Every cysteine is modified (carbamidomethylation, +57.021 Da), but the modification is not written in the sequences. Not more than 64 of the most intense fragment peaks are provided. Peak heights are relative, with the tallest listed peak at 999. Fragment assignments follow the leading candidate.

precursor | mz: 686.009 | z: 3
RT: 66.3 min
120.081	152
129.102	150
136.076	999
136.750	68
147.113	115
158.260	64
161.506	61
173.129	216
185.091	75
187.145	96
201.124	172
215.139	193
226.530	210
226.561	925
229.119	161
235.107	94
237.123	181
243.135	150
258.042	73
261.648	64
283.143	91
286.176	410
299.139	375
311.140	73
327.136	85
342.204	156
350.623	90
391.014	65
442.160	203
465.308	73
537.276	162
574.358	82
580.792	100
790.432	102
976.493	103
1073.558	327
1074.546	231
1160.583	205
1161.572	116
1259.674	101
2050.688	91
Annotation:
147.11 → y1
574.36 → y5
790.43 → y7
976.49 → y9
1073.56 → y10
537.28 → y10^2
1160.58 → y11
580.79 → y11^2
327.14 → b2
442.16 → b3
129.10 → y1-H2O
299.14 → a2
342.20 → internal DLL
136.08 → imm(Y)
First choice: YYDLLEVSPDASEADLKK
Confidence: 0.90
Molecular formula: C92H142N20O33 | Theoretical neutral mass: 2055.0048 Da | Bonds covered: 8 of 17 | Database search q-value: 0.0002 | Protein match: DnaJ-domain-containing protein (FOMPIDRAFT_1023061, S8FK32) | Residues: 7-24 | Observed mass: 2055.005 Da

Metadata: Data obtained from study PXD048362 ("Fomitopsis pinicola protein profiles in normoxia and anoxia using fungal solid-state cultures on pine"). Material from Fomitopsis pinicola was analysed. For digestion, trypsin was used. Instrument = Orbitrap Exploris 480.